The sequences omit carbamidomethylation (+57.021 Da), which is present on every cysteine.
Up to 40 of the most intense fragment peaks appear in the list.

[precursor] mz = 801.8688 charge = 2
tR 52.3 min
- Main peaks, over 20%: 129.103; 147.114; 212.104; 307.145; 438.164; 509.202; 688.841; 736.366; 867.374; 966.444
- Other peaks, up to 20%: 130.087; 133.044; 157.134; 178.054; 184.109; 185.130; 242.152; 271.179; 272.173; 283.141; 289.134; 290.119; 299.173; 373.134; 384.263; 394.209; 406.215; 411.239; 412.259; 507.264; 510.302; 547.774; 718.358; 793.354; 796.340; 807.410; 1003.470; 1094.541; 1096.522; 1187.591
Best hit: [-17.0265]-QDPNAKVACETVCK
Confidence in the match: very high
PTMs: cyclisation to pyroglutamate on the N-terminus; Theoretical neutral mass: 1601.7178 Da; Cleavages seen: 10 of 13; Neutral mass: 1601.723 Da; Order not shown by the fragments: Q1-D2, P3-N4, C9-E10
Assigned peaks:
  129.103 y1-H2O
  130.087 y1-NH3
  133.044 immonium C(cam)
  147.114 y1
  184.109 int. PN-CO
  212.104 int. PN
  283.141 int. PNA
  289.134 y2-H2O
  290.119 y2-NH3
  307.145 y2
  406.215 y3
  411.239 int. PNAK
  438.164 b4
  507.264 y4
  509.202 b5
  547.774 y9++
  688.841 y12++
  718.358 b7-H2O
  736.366 b7
  793.354 precursor-NH3++
  796.340 y6
  807.410 b8
  867.374 y7
  966.444 y8
  1094.541 y9

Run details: The sample originates from Homo sapiens. Experimental condition: method: Q Exactive, LC-MS/MS. The digest was prepared with trypsin. Fragmentation was carried out by HCD.